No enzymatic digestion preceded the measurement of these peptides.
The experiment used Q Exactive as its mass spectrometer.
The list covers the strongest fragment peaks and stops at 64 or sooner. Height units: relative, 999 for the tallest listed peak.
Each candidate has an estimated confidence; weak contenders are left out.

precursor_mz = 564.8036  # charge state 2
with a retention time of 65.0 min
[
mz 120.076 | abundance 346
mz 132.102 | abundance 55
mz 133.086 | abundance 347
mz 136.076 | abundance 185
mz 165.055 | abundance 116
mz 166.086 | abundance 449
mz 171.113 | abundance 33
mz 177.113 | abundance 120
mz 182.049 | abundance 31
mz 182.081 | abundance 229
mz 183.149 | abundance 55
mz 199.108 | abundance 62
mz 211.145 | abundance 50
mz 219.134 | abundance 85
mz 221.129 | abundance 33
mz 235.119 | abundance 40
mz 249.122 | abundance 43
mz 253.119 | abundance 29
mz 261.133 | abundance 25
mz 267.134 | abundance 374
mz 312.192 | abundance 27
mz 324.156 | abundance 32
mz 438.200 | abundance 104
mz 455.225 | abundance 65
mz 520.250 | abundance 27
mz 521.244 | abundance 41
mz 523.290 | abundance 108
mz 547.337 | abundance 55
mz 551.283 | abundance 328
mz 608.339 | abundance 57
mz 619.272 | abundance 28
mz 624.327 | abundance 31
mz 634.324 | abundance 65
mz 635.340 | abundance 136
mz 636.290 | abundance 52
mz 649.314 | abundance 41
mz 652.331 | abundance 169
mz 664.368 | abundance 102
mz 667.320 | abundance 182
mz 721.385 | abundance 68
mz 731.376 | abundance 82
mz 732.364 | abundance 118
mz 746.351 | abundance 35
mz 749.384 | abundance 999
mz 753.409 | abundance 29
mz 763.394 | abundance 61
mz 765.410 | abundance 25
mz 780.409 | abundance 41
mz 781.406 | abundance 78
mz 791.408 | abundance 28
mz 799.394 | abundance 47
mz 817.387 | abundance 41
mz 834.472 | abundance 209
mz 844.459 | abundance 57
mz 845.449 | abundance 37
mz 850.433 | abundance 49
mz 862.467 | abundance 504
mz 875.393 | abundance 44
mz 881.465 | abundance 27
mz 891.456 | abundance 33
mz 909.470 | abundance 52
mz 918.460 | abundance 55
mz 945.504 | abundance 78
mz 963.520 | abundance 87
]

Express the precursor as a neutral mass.
That works out to 1127.593 Da: (m/z − 1.00728) × 2.

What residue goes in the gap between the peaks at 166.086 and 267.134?
The difference is 101.048, which corresponds to threonine (T), residue mass 101.048.

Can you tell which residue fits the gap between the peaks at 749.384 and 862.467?
A residue mass of 113.084, that of leucine or isoleucine (L/I), matches the observed gap of 113.083.

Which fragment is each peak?
166.09  y1
267.13  y2
918.46  y8
211.15  b2
312.19  b3
635.34  b6
749.38  b7
862.47  b8
963.52  b9
249.12  y2-H2O
799.39  y7-H2O
731.38  b7-H2O
732.36  b7-NH3
844.46  b8-H2O
845.45  b8-NH3
945.50  b9-H2O
183.15  a2
721.39  a7
834.47  a8
171.11  int(PT-CO)
199.11  int(PT)
324.16  int(PPE)
438.20  int(PPEN)
551.28  int(PPENI)
652.33  int(PPENIT)

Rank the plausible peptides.
IPTPPENITF - 99%

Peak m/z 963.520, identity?
For m/z 963.520, the assignment is b9: the first 9 residues (IPTPPENIT), charge 1+.

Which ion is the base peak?
Ion b7 is the peak at m/z 749.384: the first 7 residues (IPTPPEN), charge 1+.

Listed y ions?
y1, y2 and y8.